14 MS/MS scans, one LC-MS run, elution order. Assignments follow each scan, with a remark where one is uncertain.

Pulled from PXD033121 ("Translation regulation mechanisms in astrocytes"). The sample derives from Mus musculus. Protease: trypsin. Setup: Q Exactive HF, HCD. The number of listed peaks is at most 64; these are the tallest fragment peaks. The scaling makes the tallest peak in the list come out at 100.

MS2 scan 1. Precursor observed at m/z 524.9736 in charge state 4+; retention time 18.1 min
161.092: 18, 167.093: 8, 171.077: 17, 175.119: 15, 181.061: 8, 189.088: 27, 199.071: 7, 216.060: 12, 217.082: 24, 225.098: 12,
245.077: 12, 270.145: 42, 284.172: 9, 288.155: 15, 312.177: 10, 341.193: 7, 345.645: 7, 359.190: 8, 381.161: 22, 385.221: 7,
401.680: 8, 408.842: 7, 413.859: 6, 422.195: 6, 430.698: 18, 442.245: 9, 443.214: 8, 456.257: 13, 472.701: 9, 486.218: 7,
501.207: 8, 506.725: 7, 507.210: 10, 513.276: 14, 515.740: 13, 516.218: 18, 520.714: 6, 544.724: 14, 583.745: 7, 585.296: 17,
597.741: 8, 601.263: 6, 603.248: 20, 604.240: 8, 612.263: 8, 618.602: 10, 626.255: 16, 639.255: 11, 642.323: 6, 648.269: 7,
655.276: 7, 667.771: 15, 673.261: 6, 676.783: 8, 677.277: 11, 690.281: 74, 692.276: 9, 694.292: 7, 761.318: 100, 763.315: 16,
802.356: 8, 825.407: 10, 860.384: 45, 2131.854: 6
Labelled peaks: [(284.172, "y2+"), (385.221, "y3+"), (456.257, "y4+"), (642.323, "y5+"), (802.356, "y6+"), (401.680, "y6++"), (245.077, "b2+"), (472.701, "b7++"), (516.218, "b8++"), (597.741, "b9++"), (648.269, "b10++"), (694.292, "y11-NH3++"), (507.210, "b8-H2O++"), (217.082, "a2+"), (520.714, "prec-NH3++++")]
Best match: DEYERHNSYTC(+57.02)E(+57.02)ATHK [0.60]; DEYERHNSYTC(+57.02)EATH(+57.02)K [0.10]
Localization is not certain.

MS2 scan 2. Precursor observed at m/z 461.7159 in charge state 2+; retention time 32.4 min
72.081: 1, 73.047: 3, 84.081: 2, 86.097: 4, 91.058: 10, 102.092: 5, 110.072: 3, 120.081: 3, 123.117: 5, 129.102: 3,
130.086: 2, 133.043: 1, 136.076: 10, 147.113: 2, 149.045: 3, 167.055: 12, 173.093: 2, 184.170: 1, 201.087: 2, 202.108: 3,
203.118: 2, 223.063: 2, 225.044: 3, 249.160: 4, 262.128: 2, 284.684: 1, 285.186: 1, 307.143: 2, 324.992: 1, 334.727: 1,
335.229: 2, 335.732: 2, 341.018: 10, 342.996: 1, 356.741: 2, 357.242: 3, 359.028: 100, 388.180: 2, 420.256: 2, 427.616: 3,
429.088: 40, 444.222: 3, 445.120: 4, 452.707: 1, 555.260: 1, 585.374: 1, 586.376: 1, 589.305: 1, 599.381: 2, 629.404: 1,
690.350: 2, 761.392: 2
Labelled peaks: nothing assigned
Best match: unknown

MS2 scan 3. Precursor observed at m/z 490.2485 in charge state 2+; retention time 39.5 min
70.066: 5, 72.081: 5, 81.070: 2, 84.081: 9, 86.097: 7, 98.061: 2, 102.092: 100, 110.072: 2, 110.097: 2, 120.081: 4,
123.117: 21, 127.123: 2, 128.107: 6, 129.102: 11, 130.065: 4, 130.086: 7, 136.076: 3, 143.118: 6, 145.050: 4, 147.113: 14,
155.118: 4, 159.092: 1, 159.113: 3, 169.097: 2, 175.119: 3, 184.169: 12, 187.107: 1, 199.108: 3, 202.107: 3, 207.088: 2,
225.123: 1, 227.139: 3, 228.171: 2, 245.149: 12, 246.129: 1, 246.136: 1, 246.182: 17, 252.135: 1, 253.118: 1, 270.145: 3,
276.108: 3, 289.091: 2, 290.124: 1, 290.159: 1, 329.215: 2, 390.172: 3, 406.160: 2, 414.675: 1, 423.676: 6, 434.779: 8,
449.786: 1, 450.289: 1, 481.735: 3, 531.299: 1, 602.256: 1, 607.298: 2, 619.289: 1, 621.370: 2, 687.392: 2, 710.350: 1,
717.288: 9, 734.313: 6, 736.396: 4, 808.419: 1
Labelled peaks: [(147.113, "y1+"), (246.182, "y2+"), (710.350, "y5+"), (155.118, "b1+"), (270.145, "b2+"), (619.289, "b4+"), (734.313, "b5+"), (129.102, "y1-H2O+"), (130.086, "y1-NH3+"), (228.171, "y2-H2O+"), (252.135, "b2-H2O+"), (253.118, "b2-NH3+"), (602.256, "b4-NH3+"), (717.288, "b5-NH3+"), (127.123, "a1+"), (481.735, "prec-NH3++"), (72.081, "immonium V"), (84.081, "immonium K-NH3"), (136.076, "immonium Y"), (159.092, "immonium W")]
Best match: (+26.02)-KDWYDVK [0.90]

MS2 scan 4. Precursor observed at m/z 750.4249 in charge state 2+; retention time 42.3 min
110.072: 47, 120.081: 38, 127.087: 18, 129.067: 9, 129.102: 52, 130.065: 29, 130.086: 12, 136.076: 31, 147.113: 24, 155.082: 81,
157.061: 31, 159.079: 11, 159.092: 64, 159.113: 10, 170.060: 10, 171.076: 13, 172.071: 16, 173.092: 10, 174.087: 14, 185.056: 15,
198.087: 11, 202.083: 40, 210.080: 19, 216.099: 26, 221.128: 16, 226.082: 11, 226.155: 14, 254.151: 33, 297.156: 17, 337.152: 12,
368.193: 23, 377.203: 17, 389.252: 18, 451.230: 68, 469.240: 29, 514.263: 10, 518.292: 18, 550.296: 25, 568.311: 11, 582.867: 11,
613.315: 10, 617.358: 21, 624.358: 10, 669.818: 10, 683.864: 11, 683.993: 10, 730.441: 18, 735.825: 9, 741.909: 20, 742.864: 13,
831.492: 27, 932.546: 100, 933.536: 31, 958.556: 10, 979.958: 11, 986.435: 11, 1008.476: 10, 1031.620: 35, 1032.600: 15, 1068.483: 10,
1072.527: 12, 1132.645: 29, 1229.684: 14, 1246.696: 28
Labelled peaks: [(147.113, "y1+"), (389.252, "y3+"), (518.292, "y4+"), (617.358, "y5+"), (730.441, "y6+"), (831.492, "y7+"), (932.546, "y8+"), (1031.620, "y9+"), (1132.645, "y10+"), (1246.696, "y11+"), (155.082, "b2+"), (254.151, "b3+"), (368.193, "b4+"), (469.240, "b5+"), (568.311, "b6+"), (129.102, "y1-H2O+"), (130.086, "y1-NH3+"), (1229.684, "y11-NH3+"), (451.230, "b5-H2O+"), (550.296, "b6-H2O+"), (127.087, "a2+"), (226.155, "a3+"), (741.909, "prec-NH3++"), (198.087, "int. NT-H2O"), (216.099, "int. NT")]
Best match: (+26.02)-AGVNTVTTLVENKK [0.90]

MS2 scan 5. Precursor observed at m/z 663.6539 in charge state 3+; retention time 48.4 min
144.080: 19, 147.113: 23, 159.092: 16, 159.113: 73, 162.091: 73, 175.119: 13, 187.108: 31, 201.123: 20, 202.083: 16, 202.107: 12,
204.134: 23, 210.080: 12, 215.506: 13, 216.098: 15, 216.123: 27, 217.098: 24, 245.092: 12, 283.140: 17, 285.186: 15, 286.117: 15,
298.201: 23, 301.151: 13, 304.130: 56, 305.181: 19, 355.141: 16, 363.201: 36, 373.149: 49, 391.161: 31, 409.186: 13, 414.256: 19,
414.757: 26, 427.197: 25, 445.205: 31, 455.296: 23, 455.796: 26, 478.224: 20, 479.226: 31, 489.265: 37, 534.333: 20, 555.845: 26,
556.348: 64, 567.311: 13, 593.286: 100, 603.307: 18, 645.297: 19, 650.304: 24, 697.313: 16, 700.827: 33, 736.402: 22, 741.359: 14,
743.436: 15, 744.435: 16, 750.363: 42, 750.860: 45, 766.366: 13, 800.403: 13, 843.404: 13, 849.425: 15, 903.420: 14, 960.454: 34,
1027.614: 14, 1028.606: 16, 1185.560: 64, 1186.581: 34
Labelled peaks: [(147.113, "y1+"), (204.134, "y2+"), (305.181, "y3+"), (489.265, "y5+"), (603.307, "y6+"), (766.366, "y7+"), (903.420, "y8+"), (960.454, "y9+"), (1185.560, "y11+"), (593.286, "y11++"), (650.304, "y12++"), (700.827, "y13++"), (750.363, "y14++"), (843.404, "y16++"), (304.130, "b2+"), (391.161, "b3+"), (187.108, "y2-NH3+"), (741.359, "y14-H2O++"), (286.117, "b2-H2O+"), (373.149, "b3-H2O+"), (162.091, "a1+"), (201.123, "int. VT"), (202.083, "int. NS"), (216.098, "int. TN"), (283.140, "int. PQG"), (301.151, "int. NSV"), (750.860, "y14++ iso1")]
Best match: (+42.01)-FNSVVTNPQGHYNPSTGK [0.85]

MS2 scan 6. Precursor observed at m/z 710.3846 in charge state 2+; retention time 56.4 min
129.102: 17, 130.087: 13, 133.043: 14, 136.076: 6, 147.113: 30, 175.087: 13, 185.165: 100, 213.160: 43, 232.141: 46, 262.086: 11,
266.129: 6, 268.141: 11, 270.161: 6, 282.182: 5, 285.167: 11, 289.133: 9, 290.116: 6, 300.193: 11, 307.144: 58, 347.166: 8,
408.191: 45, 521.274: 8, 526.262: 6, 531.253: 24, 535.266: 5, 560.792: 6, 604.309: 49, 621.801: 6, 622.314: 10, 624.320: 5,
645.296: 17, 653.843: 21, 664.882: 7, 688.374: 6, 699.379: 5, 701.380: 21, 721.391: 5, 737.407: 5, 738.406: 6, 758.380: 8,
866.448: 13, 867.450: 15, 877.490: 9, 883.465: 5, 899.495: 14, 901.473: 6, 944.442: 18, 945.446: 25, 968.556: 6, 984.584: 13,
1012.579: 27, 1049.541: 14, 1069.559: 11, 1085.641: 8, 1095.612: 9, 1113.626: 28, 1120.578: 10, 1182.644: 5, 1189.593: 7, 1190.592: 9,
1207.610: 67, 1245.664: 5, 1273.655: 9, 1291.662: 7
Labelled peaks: [(147.113, "y1+"), (307.144, "y2+"), (408.191, "y3+"), (521.274, "y4+"), (721.391, "y6+"), (877.490, "y7+"), (1049.541, "y9+"), (1120.578, "y10+"), (560.792, "y10++"), (1207.610, "y11+"), (604.309, "y11++"), (653.843, "y12++"), (213.160, "b2+"), (300.193, "b3+"), (699.379, "b7+"), (899.495, "b9+"), (1012.579, "b10+"), (1113.626, "b11+"), (1273.655, "b12+"), (129.102, "y1-H2O+"), (130.087, "y1-NH3+"), (289.133, "y2-H2O+"), (290.116, "y2-NH3+"), (1189.593, "y11-H2O+"), (1190.592, "y11-NH3+"), (282.182, "b3-H2O+"), (1095.612, "b11-H2O+"), (185.165, "a2+"), (984.584, "a10+"), (1245.664, "a12+"), (701.380, "prec-H2O++"), (262.086, "int. TC(+57.02)"), (133.043, "immonium C(cam)")]
Best match: LVSAGDRVTITC(+57.02)K [0.99]

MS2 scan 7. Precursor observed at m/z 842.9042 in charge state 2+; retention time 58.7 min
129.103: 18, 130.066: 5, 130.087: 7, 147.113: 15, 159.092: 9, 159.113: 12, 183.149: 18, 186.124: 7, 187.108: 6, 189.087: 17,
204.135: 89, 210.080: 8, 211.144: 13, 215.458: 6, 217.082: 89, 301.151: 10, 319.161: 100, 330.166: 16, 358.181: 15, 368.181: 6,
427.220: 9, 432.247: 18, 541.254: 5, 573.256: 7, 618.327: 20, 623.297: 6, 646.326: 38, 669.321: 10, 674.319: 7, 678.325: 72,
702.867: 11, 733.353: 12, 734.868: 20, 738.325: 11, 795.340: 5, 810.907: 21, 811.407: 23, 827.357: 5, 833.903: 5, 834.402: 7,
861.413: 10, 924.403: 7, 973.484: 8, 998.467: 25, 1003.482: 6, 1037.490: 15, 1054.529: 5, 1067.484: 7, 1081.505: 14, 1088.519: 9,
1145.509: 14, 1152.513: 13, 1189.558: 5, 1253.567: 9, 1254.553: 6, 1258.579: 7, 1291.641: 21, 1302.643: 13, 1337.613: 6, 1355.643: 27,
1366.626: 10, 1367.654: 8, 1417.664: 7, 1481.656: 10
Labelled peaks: [(147.113, "y1+"), (204.135, "y2+"), (669.321, "b6+"), (130.087, "y1-NH3+"), (186.124, "y2-H2O+"), (187.108, "y2-NH3+"), (129.103, "a1+"), (833.903, "prec-H2O++"), (834.402, "prec-H2O++ iso1")]
Best match: K(+27.99)TDAPQPDVKDEEGK [0.30]; KT(+27.99)DAPQPDVKDEEGK [0.10]
Localization is not certain.

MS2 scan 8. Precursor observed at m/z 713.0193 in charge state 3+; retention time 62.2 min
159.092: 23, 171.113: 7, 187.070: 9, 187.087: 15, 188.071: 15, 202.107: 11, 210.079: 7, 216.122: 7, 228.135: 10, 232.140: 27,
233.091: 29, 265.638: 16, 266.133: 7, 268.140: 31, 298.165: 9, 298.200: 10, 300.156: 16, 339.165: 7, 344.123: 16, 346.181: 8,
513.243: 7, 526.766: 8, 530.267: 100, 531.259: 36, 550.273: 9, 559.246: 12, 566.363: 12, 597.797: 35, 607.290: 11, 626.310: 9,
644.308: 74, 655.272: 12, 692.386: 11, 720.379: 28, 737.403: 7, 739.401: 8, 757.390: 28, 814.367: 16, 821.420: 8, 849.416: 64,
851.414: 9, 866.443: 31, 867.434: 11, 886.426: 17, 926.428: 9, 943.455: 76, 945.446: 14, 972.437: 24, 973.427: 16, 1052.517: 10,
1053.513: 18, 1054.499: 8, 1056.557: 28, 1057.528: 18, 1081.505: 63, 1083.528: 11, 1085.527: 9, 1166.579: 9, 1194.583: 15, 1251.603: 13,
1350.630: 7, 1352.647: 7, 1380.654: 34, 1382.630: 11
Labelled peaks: [(232.140, "y2+"), (559.246, "y5+"), (972.437, "y9+"), (1085.527, "y10+"), (737.403, "b7+"), (866.443, "b8+"), (1052.517, "b9+"), (526.766, "b9++"), (655.272, "y6-H2O+"), (1382.630, "y12-H2O+"), (268.140, "b2-NH3+"), (550.273, "b5-NH3+"), (607.290, "b6-NH3+"), (720.379, "b7-NH3+"), (849.416, "b8-NH3+"), (300.156, "int. GLE"), (159.092, "immonium W")]
Best match: QRPGQGLEWIGEINPN(+0.98)DGR [0.80]

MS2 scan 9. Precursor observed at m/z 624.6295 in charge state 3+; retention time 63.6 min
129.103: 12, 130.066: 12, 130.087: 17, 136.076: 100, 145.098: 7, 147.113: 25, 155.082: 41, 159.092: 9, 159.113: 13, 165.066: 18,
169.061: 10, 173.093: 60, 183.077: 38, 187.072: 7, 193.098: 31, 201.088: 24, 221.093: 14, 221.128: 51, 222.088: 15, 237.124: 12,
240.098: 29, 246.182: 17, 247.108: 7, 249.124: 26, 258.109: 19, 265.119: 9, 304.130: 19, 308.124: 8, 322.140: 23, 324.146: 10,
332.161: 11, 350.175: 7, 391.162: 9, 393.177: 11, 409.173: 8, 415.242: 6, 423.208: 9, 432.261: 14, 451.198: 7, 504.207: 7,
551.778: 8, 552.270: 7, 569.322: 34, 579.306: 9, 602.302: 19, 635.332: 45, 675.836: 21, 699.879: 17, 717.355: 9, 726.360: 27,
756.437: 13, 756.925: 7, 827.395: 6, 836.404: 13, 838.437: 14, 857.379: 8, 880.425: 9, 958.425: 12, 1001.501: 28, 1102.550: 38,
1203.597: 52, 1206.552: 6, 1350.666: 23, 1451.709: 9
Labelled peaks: [(147.113, "y1+"), (246.182, "y2+"), (432.261, "y3+"), (569.322, "y4+"), (1350.666, "y10+"), (675.836, "y10++"), (1451.709, "y11+"), (726.360, "y11++"), (836.404, "y13++"), (201.088, "b2+"), (258.109, "b3+"), (129.103, "y1-H2O+"), (130.087, "y1-NH3+"), (717.355, "y11-H2O++"), (827.395, "y13-H2O++"), (183.077, "b2-H2O+"), (240.098, "b3-H2O+"), (504.207, "b5-H2O+"), (173.093, "a2+"), (193.098, "int. GY-CO"), (221.093, "int. GY"), (237.124, "int. YT-CO"), (247.108, "int. YT-H2O"), (265.119, "int. YT"), (304.130, "int. GYT-H2O"), (308.124, "int. SGY"), (322.140, "int. GYT"), (324.146, "int. HW"), (409.173, "int. SGYT"), (136.076, "immonium Y"), (159.092, "immonium W")]
Best match: (+42.01)-ASGYTLTSYWMHWVK [0.80]

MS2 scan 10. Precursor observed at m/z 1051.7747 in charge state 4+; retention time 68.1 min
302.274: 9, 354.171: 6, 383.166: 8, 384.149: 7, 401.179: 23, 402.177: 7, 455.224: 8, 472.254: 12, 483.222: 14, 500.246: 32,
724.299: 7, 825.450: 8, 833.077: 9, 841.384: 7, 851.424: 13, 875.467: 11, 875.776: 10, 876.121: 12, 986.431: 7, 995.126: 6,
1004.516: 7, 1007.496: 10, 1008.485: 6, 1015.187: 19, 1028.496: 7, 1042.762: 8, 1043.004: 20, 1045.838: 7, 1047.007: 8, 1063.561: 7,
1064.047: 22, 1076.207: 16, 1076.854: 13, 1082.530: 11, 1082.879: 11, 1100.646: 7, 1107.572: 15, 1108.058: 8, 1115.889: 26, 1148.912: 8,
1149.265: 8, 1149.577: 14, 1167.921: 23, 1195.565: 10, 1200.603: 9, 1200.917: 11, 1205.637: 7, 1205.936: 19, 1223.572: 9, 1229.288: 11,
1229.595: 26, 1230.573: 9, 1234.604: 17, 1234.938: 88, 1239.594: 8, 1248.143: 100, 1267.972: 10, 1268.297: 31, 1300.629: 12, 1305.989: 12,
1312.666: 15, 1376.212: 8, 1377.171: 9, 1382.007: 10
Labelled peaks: nothing assigned
Best match: unassigned

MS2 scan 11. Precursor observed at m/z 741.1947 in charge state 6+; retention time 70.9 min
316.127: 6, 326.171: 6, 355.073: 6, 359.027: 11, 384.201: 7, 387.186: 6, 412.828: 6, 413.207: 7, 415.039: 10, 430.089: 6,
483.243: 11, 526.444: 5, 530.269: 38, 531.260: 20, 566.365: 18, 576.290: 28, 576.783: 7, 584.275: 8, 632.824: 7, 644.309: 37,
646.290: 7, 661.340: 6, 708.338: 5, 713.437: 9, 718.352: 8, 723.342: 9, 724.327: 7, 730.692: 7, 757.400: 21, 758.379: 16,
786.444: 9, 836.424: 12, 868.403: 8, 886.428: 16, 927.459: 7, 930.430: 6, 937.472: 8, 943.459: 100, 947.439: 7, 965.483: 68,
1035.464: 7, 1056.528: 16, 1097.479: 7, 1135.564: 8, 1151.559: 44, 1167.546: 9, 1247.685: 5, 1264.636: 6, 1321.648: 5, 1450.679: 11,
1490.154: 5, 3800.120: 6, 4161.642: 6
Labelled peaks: [(530.269, "y5+"), (644.309, "y6+"), (757.400, "y7+"), (886.428, "y8+"), (943.459, "y9+"), (1056.528, "y10+"), (1167.546, "b19++"), (1450.679, "b24++")]
Best match: LSC(+57.02)KASGYTFTSYWMHWVKQRPGQGLEWIGEINPSNGR via the M+1 peak [0.50]; LSC(+57.02)KASGYTFTSYWMHWVKQ(+0.98)RPGQGLEWIGEINPSNGR [0.05]; LSC(+57.02)KASGYTFTSYWMHWVKQRPGQ(+0.98)GLEWIGEINPSNGR [0.05]
The 1 Da shift has two readings: isotope or deamidation.

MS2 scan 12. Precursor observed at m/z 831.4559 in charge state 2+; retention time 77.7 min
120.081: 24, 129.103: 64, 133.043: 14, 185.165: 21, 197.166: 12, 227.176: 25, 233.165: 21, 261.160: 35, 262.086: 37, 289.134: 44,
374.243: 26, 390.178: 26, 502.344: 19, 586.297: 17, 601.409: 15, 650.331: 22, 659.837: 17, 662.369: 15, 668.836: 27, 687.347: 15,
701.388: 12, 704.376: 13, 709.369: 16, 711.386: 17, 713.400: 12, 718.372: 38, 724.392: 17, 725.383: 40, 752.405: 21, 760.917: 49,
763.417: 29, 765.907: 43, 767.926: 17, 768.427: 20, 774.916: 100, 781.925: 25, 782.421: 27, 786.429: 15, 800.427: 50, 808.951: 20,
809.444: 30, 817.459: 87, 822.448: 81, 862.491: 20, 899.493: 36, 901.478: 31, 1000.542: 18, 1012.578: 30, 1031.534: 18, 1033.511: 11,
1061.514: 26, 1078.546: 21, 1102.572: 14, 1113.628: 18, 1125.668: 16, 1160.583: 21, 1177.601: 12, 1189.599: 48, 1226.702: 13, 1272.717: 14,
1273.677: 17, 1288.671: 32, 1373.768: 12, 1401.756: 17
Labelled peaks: nothing assigned
Best match: no peptide assigned

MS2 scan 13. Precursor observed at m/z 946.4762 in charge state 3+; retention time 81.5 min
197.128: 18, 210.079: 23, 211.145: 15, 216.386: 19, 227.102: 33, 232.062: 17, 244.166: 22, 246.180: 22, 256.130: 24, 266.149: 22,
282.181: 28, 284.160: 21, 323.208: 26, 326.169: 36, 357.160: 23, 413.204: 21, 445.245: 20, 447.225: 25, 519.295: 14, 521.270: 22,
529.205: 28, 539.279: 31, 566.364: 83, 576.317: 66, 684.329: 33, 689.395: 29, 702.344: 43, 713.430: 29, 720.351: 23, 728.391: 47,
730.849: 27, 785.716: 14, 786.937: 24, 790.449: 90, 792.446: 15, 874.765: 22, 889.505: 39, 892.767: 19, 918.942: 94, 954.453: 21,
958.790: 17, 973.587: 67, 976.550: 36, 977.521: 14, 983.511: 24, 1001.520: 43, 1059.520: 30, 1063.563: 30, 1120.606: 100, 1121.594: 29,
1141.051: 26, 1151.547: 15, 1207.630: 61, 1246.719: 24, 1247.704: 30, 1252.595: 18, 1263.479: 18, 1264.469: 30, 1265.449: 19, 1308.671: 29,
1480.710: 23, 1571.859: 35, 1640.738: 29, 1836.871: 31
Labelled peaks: [(246.180, "y2+"), (519.295, "y4+"), (576.317, "y5+"), (689.395, "y6+"), (790.449, "y7+"), (889.505, "y8+"), (976.550, "y9+"), (1063.563, "y10+"), (1120.606, "y11+"), (1207.630, "y12+"), (1308.671, "y13+"), (1480.710, "y15+"), (1640.738, "y16+"), (1836.871, "y18+"), (918.942, "y18++"), (954.453, "y19++"), (1059.520, "y21++"), (1141.051, "y22++"), (720.351, "b7+"), (1001.520, "b10+"), (256.130, "b3-H2O+"), (539.279, "b6-H2O+"), (702.344, "b7-H2O+"), (983.511, "b10-H2O+"), (197.128, "int. PV"), (266.149, "int. PSV-H2O"), (282.181, "int. PLA"), (284.160, "int. PSV"), (445.245, "int. YPLA"), (529.205, "int. PVC(+57.02)GD")]
Best match: TTAPSVYPLAPVC(+57.02)GDTSGSSVTLGC(+57.02)LVK [0.75]

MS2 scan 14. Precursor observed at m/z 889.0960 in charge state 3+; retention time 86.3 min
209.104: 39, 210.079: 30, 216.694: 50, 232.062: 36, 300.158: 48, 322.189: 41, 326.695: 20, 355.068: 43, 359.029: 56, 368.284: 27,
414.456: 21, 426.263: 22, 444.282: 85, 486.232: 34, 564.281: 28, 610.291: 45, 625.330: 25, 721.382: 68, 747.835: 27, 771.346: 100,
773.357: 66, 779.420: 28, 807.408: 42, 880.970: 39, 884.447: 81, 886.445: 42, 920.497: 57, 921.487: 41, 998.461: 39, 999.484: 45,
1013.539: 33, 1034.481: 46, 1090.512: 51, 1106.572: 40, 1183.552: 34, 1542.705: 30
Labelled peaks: nothing assigned
Best match: no peptide assigned